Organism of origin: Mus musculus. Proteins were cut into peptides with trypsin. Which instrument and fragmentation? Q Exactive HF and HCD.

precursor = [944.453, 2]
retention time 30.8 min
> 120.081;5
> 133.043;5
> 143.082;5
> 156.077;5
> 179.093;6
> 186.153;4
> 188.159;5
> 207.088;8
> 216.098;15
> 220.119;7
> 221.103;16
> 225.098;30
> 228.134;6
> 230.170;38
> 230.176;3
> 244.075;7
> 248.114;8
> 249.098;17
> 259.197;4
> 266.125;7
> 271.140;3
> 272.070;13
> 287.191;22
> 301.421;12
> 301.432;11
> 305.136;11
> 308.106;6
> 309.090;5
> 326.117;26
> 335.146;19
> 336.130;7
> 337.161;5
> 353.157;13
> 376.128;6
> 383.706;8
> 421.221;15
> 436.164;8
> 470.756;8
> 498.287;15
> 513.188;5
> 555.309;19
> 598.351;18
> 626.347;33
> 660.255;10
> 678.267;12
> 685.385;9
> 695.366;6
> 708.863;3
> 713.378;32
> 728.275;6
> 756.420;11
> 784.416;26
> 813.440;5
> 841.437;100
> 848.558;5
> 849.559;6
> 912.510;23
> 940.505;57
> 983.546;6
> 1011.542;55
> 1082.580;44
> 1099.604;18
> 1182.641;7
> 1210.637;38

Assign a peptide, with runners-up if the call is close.
1. [+229.1629]-GPNGASAGVAAQHSQC[+57.0215]F: 99%

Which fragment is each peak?
841.44 (b8), 940.51 (b9), 1011.54 (b10), 1082.58 (b11), 230.17 (tag ion), 1210.64 (b12), 626.35 (b5), 713.38 (b6), 225.10 (internal-HS), 784.42 (b7), 326.12 (y2), 912.51 (a9), 287.19 (b1), 335.15 (internal-QHS-H2O), 555.31 (b4), 598.35 (a5), 216.10 (internal-SQ), 498.29 (b3), 353.16 (internal-QHS), 678.27 (y5), 756.42 (a7), 660.26 (y5-H2O), 685.39 (a6), 436.16 (y3-H2O), 207.09 (internal-HS-H2O), 1182.64 (a12), 266.13 (internal-QH), 228.13 (internal-AGV), 308.11 (y2-H2O), 376.13 (internal-SQC[+57.0215]), 983.55 (a10), 695.37 (b6-H2O), 143.08 (internal-AA), 337.16 (internal-AQH), 513.19 (internal-HSQC[+57.0215]), 133.04 (imm. C(cam)), 813.44 (a8), 120.08 (imm. F), 259.20 (a1), 708.86 (b14-H2O++), 271.14 (internal-AAQ)

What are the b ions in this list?
b1, b3, b4, b5, b6, b7, b8, b9, b10, b11 and b12.

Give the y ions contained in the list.
y2 and y5.

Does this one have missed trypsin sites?
No, none.